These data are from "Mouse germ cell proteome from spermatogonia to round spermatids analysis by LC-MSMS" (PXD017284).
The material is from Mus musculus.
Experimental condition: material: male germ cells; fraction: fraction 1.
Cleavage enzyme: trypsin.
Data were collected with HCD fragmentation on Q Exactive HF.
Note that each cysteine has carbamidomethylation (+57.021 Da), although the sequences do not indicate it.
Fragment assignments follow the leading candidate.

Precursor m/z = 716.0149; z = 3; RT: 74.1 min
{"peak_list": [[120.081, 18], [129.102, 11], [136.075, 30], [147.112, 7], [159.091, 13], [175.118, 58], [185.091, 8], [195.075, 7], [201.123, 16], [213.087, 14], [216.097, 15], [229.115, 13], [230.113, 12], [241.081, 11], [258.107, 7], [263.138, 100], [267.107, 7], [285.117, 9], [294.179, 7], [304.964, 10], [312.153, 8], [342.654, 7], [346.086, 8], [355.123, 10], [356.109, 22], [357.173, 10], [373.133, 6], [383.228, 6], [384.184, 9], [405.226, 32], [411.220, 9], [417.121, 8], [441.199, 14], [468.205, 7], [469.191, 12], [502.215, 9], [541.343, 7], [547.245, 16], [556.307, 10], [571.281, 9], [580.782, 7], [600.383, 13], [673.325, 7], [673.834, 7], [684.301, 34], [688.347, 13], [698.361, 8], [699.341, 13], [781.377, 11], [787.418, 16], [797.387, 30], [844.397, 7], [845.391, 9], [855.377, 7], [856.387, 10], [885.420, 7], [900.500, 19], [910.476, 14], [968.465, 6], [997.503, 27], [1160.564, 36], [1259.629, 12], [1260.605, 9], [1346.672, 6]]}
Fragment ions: 136.08: imm(Y), 175.12: y1, 201.12: int(SI), 216.10: int(NT), 229.12: int(DL), 230.11: a2, 241.08: b2-NH3, 258.11: b2, 263.14: int(VY), 267.11: int(HE), 342.65: y5++, 355.12: b3-H2O, 356.11: b3-NH3, 373.13: b3, 468.21: b4-H2O, 469.19: b4-NH3, 547.25: y4, 580.78: y9++, 673.33: y17+++, 673.83: y11++, 684.30: y5, 781.38: y13++, 797.39: y6, 910.48: y7, 968.47: b9-H2O, 997.50: y8, 1160.56: y9, 1259.63: y10, 1346.67: y11
Suggested sequence: QEDLVNTSVYSILHEQDR, probability 99%
Mass error: -5.1 ppm
Intensity explained: 59%
From protein: Nuclear receptor coactivator (Ncoa3, Q05BA5)
Position in protein: 150-167
Protein's organism: Mus musculus
Measured neutral mass: 2145.023 Da
Residues the ladder does not order: L4-V5, N6-T7, E15-D17